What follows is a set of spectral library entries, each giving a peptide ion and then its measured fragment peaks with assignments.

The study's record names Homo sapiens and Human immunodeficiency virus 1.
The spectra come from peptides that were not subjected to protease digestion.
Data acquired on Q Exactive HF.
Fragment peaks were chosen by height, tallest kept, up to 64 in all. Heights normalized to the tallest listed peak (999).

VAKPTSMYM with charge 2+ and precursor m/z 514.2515
72.0809:444 = imm. V | 74.0602:89 = imm. T | 84.0446:129 | 84.0810:662 = imm. K-17 |
86.0966:438 | 88.0395:29 | 91.0545:29 | 101.0711:33 |
102.0551:55 | 104.0529:175 = imm. M | 110.0713:146 | 115.0866:39 |
120.0809:149 | 129.1025:773 | 132.1022:45 | 133.0318:133 |
136.0760:999 = imm. Y | 141.1023:42 | 143.1181:129 = a2 | 150.0585:425 = y1 |
165.0548:53 | 166.0864:65 | 169.0975:28 | 171.1127:106 = b2 |
173.1287:58 | 182.0815:119 | 199.1080:30 = int(PT) | 200.1395:61 = int(AK) |
201.1235:41 | 219.1339:25 | 223.1554:35 | 226.1551:66 = int(KP) |
235.1192:26 | 240.1343:24 | 243.1342:25 | 251.1504:29 |
267.1165:29 | 268.1294:34 = int(PTS-18) | 269.1134:23 | 286.1400:40 = int(PTS) |
296.0955:31 | 313.1221:224 = y2 | 319.1115:44 | 389.1855:23 |
399.1700:31 | 417.1808:68 = int(PTSM) | 431.2614:31 | 517.2808:20 |
545.2758:77 | 552.2490:21 | 580.2441:33 = int(PTSMY) | 584.3398:44 = b6 |
639.3844:66 | 644.3075:19 | 687.3856:22 = a7 | 697.3707:25 = b7-18 |
708.3398:33 | 715.3812:167 = b7 | 729.2950:19 = y6 | 857.3909:26 = y7 |
878.4463:22 = b8 | 1026.6172:36 | 1027.5924:25 | 1081.6028:22
Conf.: 99%

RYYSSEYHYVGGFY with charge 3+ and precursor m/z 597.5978
129.1026:131 | 132.1022:12 | 136.0760:472 = imm. Y | 147.0442:30 |
165.0548:279 | 165.1022:50 | 166.0864:25 | 173.1288:12 |
182.0813:417 = y1 | 226.1553:10 | 233.1651:28 | 235.1443:16 = int(YV-28) |
243.1342:17 | 259.1078:32 | 263.1392:10 = int(YV) | 273.1348:11 = int(YH-28) |
276.1346:134 | 301.1299:18 = int(YH) | 311.1465:17 | 329.1497:44 = y2 |
353.1969:12 | 439.1978:15 | 496.2563:10 | 499.2310:13 |
625.7693:12 | 660.3513:12 | 664.3450:16 | 757.4038:218 |
758.3490:11 = a6 | 786.3424:110 = b6 | 789.3394:15 | 827.4091:47 |
863.3730:36 | 865.3708:15 | 911.4600:35 | 920.4668:218 |
921.4124:20 = a7 | 929.4702:18 | 936.3761:18 | 949.4064:344 = b7 |
1030.4937:11 | 1031.5000:14 | 1058.4697:171 = a8 | 1068.4546:18 = b8-18 |
1086.4656:999 = b8 | 1092.5154:27 | 1121.5577:17 | 1177.5671:20 |
1195.5853:19 | 1195.7827:11 | 1221.5342:147 = a9 | 1231.5183:23 = b9-18 |
1249.5292:541 = b9 | 1320.6018:82 = a10 | 1330.5879:16 = b10-18 | 1348.5962:202 = b10 |
1405.6179:173 = b11 | 1434.6449:57 = a12 | 1462.6388:398 = b12 | 1531.7401:23 |
1563.6968:10 | 1581.7124:235 = a13 | 1609.7079:32 = b13
Conf.: 99%

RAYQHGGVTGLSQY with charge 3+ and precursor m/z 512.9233
110.0714:221 = imm. H | 115.0866:70 | 120.0809:365 | 129.1025:999 |
132.1022:60 | 136.0757:326 = imm. Y | 141.1024:60 | 143.0818:37 |
145.0974:42 | 155.1180:44 | 165.0548:131 | 166.0864:321 |
169.0974:41 | 182.0813:254 = y1 | 200.1394:41 | 203.1029:60 |
207.1131:49 | 216.1343:55 | 226.1552:83 | 235.1078:40 |
247.1081:82 | 253.1185:219 | 272.1720:38 | 293.1136:197 = y2-17 |
371.2402:79 | 541.3023:61 | 596.3156:40 | 614.3267:75 |
643.3529:86 | 669.3685:40 | 685.3999:126 | 713.3950:154 |
739.4326:38 | 744.4012:74 | 752.4781:56 | 770.3707:119 = b7 |
770.4057:51 | 772.3955:391 | 788.4160:47 | 811.3953:61 |
823.5157:66 | 831.4315:43 | 841.4144:47 | 841.4434:138 = a8 |
842.4386:196 | 859.4265:197 | 869.4396:109 = b8 | 925.5140:106 |
952.4757:84 = b9-18 | 953.5132:83 | 970.4863:42 = b9 | 983.4812:37 |
1009.4972:206 = b10-18 | 1023.5895:47 | 1027.5090:383 = b10 | 1066.0410:41 |
1081.6039:71 | 1112.5972:100 = a11 | 1122.5732:156 = b11-18 | 1140.5916:70 = b11 |
1154.5447:99 | 1209.6121:139 = b12-18 | 1251.5615:107 | 1294.6040:53
Conf.: 99%

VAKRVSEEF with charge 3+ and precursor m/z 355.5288
81.0704:14 | 84.0433:14 | 84.0450:205 = imm. E-18 | 84.0814:91 = imm. K-17 |
86.0970:60 | 90.0555:39 | 102.0556:110 = imm. E | 103.0547:17 |
104.0711:69 | 120.0815:999 = imm. F | 129.1028:76 | 134.0818:53 |
136.0766:137 | 140.1440:13 | 143.1189:144 = a2 | 156.0775:13 |
165.0557:25 | 166.0873:377 = y1 | 171.1130:101 = b2 | 177.0879:88 |
181.1080:44 | 182.0815:55 | 189.0881:18 = int(SE-28) | 196.9624:22 |
197.1298:41 | 215.0005:26 | 215.1398:14 | 217.0832:21 = int(SE) |
226.1561:14 | 231.1134:32 | 235.0493:40 | 239.1035:15 |
243.1560:74 | 259.0935:16 = int(EE) | 274.9930:42 | 276.9632:16 |
276.9727:15 | 276.9902:104 | 277.1194:16 = y2-18 | 277.9537:14 |
285.0101:79 | 295.8864:15 | 337.9568:14 | 385.7307:17 = b7(2+) |
392.2310:17 | 436.2556:14 | 455.3104:18 = b4 | 468.2458:34 |
511.2879:47 | 533.3446:57 | 582.3381:34 | 600.3463:35 |
620.3791:25 | 653.3752:20 | 655.3683:16 | 671.3842:49 |
711.3813:33 | 711.4093:31 | 711.4526:37 | 729.3892:98 |
770.4557:21 = b7 | 782.4169:19 | 800.4262:92 | 1062.8159:17
Conf.: 90%

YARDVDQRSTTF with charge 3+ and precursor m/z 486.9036
110.0713:66 | 115.0869:33 | 119.0495:25 | 120.0808:999 = imm. F |
129.1025:252 | 136.0759:310 = imm. Y | 143.1181:31 | 149.0599:21 |
159.0767:20 | 165.0547:54 | 166.0863:556 = y1 | 169.1335:30 |
171.1130:20 | 182.0816:109 | 205.1011:49 | 207.1130:41 = a2 |
235.1080:20 = b2 | 249.1237:24 = y2-18 | 261.1552:25 | 267.1340:68 = y2 |
269.1134:65 | 314.9926:23 | 409.2199:27 | 445.2524:40 |
455.2365:29 | 468.2814:22 | 473.2471:38 = int(QRST) | 502.2739:30 |
506.2365:114 = b4 | 512.2583:25 | 530.2690:51 | 546.3005:108 |
556.2844:43 | 557.2680:50 | 574.2966:56 | 577.3088:59 = a5 |
605.3046:33 = b5 | 639.3030:30 | 640.3068:43 | 644.3003:92 |
720.3319:631 = b6 | 739.3744:44 = y6 | 750.5261:45 | 753.3929:37 |
790.4214:23 | 858.4108:49 | 875.4258:19 | 976.4961:26 = a8 |
1004.4912:116 = b8 | 1063.5287:39 = a9 | 1091.5240:72 = b9 | 1148.5439:114 |
1164.5764:242 = a10 | 1174.5613:244 = b10-18 | 1192.5717:255 = b10 | 1205.5618:84 |
1221.5959:220 | 1231.5803:195 | 1247.6145:73 | 1249.5913:387 |
1265.6235:698 = a11 | 1275.6090:404 = b11-18 | 1293.6194:425 = b11 | 1422.6764:31
Conf.: 99%